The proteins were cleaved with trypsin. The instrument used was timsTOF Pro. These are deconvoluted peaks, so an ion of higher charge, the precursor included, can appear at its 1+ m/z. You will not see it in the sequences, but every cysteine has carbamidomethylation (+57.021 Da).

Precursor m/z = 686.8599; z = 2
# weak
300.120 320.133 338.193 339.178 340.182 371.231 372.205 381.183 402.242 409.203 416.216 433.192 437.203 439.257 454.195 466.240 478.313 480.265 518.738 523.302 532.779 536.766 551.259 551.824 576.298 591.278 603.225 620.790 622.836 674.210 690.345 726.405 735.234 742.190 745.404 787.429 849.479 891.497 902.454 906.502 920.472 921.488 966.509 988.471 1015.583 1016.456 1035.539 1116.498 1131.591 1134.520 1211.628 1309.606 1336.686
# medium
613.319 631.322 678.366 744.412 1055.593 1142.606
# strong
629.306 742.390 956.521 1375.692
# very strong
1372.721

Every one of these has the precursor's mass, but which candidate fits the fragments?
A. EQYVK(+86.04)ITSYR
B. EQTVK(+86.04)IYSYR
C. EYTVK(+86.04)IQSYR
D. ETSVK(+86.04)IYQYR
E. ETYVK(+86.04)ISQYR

D; ETSVK(+86.04)IYQYR.

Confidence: 90%
Matched peaks: 300.120: b3-H2O; 466.240: y3; 613.319: b5-H2O; 629.306: y4; 631.322: b5; 726.405: b6-H2O; 742.390: y5; 744.412: b6; 956.521: y6; 1035.539: b8; 1055.593: y7; 1142.606: y8; 1372.721: parent